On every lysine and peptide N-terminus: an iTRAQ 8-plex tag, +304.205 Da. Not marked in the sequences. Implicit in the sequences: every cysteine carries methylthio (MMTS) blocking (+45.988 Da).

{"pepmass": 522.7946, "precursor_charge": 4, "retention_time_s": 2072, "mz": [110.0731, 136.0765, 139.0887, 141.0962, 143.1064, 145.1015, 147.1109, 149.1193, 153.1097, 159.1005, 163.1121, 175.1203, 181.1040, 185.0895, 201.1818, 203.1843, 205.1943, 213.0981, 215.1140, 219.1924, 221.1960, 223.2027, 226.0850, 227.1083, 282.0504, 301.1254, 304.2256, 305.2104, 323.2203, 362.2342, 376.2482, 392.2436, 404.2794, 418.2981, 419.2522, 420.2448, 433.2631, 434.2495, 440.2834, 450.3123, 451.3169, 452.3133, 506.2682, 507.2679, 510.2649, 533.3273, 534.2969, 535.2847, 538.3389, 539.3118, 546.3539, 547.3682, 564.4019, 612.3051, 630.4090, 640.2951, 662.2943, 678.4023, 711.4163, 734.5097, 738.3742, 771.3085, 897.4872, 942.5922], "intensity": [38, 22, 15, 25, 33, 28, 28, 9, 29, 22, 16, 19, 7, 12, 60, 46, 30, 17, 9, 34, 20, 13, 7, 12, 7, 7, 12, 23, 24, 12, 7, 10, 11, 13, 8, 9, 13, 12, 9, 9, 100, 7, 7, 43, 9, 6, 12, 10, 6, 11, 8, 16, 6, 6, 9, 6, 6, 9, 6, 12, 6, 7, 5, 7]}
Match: SDPEGENIHAGLLK
How sure: 0.99
Formula: C77[13C]14H150N24[15N]2O29
Calculated mass: 2087.1472 Da
Precursor mass error: +1.0 ppm
Explained intensity: 25%
Cleavages seen: 7 of 13
Taxon: Homo sapiens
Residues the ladder does not order: P3-E4, G5-I8, H9-A10, G11-L12
Fragment annotation:
mz,ion
110.0731,imm. H
305.2104,cleaved tag
392.2436,b1
451.3169,y1
507.2679,b2
547.3682,y2-NH3
564.4019,y2
640.2951,int PEGENI
678.4023,y10++
734.5097,y4
942.5922,y6

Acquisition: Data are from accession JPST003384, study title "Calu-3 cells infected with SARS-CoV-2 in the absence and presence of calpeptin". Derived from Homo sapiens. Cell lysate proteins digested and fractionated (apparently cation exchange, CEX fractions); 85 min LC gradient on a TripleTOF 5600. Conditions of this sample: strain: Calu-3; material: cells. Digestion enzyme: trypsin. Recorded on TripleTOF 5600.